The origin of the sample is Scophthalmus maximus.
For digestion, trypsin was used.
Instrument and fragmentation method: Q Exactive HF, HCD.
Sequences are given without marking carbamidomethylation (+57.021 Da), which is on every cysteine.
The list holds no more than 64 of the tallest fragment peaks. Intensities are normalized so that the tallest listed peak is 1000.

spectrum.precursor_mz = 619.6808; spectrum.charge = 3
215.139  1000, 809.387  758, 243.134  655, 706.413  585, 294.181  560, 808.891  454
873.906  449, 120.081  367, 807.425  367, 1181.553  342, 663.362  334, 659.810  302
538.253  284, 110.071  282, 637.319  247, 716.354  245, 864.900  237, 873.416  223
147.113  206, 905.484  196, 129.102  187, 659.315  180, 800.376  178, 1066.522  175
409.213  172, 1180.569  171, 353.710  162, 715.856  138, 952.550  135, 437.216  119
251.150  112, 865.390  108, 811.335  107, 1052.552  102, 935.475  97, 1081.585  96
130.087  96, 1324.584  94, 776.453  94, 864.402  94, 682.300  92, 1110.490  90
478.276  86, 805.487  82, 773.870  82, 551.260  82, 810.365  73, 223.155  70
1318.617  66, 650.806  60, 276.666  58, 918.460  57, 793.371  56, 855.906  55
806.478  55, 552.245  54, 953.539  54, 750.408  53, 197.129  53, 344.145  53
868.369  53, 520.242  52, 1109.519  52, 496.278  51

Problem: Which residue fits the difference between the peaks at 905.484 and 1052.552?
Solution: Measured gap 147.068 versus residue mass 147.068: a match to phenylalanine (F).

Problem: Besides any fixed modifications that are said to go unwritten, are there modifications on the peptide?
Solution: None to report.

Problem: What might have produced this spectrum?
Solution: HIVQGQLEFVPLTTFK
Confidence in the match: secure, 99%
Other candidates: none close

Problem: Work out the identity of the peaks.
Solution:
mz,ion
110.071,imm. H
120.081,imm. F
129.102,y1-H2O
130.087,y1-NH3
147.113,y1
223.155,a2
251.150,b2
294.181,y2
353.710,y6^2+
478.276,b4
496.278,y4
663.362,b6
706.413,y6
805.487,y7
905.484,b8
952.550,y8
1052.552,b9
1081.585,y9
Probably mixed in: LEADLHNMQGLVEDFK/3 at m/z 620.30, with b2 243.134, y4 538.253, y5 637.319, y6 750.408, y7 807.425, y9 1066.522, y10 1180.569